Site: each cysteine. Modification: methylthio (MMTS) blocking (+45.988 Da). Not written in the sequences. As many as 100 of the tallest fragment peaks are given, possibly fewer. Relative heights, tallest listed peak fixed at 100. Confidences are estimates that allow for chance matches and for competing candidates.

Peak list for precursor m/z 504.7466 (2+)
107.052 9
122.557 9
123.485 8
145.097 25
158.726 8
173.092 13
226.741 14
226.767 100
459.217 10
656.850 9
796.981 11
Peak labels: b2 +TA 173.09; a2 145.10
Match: TAELLNACK
How sure: low

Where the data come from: The biological material was derived from Homo sapiens. Digestion of the proteins employed trypsin. What were the spectra measured on? Q Exactive HF-X.